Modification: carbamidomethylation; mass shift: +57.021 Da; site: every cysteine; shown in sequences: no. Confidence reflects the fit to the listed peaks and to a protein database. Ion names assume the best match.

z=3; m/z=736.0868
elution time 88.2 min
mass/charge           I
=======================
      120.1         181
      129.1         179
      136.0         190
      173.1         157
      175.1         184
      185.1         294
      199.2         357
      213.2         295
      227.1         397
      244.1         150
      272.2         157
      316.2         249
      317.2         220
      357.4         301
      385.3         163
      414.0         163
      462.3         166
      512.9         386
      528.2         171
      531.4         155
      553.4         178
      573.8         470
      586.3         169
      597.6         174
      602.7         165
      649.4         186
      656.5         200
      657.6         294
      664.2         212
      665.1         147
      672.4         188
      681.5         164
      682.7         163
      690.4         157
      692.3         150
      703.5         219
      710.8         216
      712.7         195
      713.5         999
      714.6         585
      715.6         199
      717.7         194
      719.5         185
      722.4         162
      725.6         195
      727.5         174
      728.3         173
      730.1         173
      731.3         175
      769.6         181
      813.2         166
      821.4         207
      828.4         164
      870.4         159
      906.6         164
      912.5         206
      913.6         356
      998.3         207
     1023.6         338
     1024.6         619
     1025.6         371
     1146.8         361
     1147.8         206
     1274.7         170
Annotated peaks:
m/z 175.1: y1
m/z 414.0: y7++
m/z 913.6: y8
m/z 649.4: y12++
m/z 213.2: b2
m/z 385.3: b4
m/z 1024.6: b10
m/z 512.9: b10++
m/z 185.1: a2
m/z 357.4: b7++ or y6++
m/z 713.5: y6 or b7
m/z 730.1: prec-H2O+++
m/z 1025.6: b10 iso1
Best hit: VLGDLSKPVDLGVSLPAELQR
ID confidence: 90%
Other possibilities: none
Chemical formula: C98H168N26O31
Monoisotopic mass: 2205.2369 Da
Share of listed intensity explained: 29%
Protein: Uncharacterized protein (TGME49_258090, S8GBZ2)
Species: Toxoplasma gondii
Neutral mass: 2205.239 Da

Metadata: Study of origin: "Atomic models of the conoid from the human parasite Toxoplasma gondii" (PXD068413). The sample comes from Toxoplasma gondii. The digestion used trypsin. These spectra were measured on Orbitrap Eclipse. The fragment scans are low resolution (about ±0.5 m/z).